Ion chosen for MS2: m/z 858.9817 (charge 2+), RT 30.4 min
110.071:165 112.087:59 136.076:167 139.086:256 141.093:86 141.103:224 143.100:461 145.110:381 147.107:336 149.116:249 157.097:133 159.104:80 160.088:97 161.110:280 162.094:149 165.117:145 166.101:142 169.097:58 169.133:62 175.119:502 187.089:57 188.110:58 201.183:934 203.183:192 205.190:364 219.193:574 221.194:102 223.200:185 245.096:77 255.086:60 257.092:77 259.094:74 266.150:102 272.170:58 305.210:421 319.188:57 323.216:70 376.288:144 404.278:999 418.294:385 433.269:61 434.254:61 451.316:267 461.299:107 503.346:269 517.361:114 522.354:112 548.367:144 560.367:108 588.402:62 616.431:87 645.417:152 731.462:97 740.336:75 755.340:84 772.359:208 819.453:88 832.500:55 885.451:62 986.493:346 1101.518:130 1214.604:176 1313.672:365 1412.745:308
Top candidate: [+304.2054]-VVLDTLPYSSYR
Conf.: 90%
Chemical formula: C72[13C]7H125N18[15N]O23; Protein's organism: Acanthochromis polyacanthus; Stretches of unproven order: P7-Y11
Peak labels: 175.119: y1, 772.359: y6, 885.451: y7, 986.493: y8, 1101.518: y9, 1214.604: y10, 1313.672: y11, 404.278: b1, 503.346: b2, 616.431: b3, 731.462: b4, 832.500: b5, 755.340: y6-NH3, 376.288: a1, 112.087: immonium R-NH3, 136.076: immonium Y, 305.210: intact tag

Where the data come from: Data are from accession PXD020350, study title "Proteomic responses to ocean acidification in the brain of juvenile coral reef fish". The sample analysed here came from Acanthochromis polyacanthus. The study examines how elevated CO2 (short-term, long-term developmental and inter-generational exposure) affects the brain proteome of 5-week-old juvenile spiny damselfish whose parents were either behaviourally sensitive or tolerant to elevated CO2. Pools of three brains per treatment and parental phenotype were labelled with iTRAQ 8-plex, giving two experiments (two family lines) each mixing four CO2 treatments for two parental phenotypes. Conditions of this sample: material: whole brain; time: juvenile, 5 weeks old; extract: protein, tryptic peptides, SCX fractionated; mixed channels: control and elevated CO2 (short-term, long-term, inter-generational) for sensitive and tolerant parental phenotypes. Proteins were subjected to digestion with trypsin. What were the spectra measured on? Q Exactive HF.